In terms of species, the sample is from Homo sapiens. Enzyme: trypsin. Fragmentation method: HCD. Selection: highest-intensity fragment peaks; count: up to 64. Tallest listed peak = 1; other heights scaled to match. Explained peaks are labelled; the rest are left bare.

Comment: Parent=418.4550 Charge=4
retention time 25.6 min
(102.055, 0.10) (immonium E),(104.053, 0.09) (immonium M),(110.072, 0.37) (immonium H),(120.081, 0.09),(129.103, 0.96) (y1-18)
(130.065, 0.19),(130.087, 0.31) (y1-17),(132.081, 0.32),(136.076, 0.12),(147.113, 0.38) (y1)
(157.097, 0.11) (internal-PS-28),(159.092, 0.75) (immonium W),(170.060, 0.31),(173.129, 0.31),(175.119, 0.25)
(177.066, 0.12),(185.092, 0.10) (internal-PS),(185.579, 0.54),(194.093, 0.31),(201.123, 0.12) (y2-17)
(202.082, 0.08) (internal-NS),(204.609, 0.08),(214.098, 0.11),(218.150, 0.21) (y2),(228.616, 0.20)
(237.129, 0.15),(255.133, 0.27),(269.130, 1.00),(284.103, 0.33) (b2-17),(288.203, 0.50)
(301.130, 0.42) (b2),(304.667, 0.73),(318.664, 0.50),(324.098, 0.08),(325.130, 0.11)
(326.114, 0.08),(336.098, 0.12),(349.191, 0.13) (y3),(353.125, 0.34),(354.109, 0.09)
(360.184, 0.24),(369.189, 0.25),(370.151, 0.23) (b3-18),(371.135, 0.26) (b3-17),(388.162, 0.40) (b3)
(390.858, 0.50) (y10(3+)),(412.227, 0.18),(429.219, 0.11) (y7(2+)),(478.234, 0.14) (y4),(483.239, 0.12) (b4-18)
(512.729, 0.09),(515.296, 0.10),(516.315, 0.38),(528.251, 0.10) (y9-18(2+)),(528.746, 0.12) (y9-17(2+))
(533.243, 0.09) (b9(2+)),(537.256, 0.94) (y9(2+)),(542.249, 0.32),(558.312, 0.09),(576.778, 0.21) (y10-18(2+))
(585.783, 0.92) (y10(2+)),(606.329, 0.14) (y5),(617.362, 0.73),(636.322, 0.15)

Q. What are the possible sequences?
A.
* WNSLPSENHKEMAK, 99%

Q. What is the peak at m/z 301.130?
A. That's b2 at m/z 301.130, in other words the first 2 residues (WN), charge 1+.

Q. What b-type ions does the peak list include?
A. b2, b3 and b9.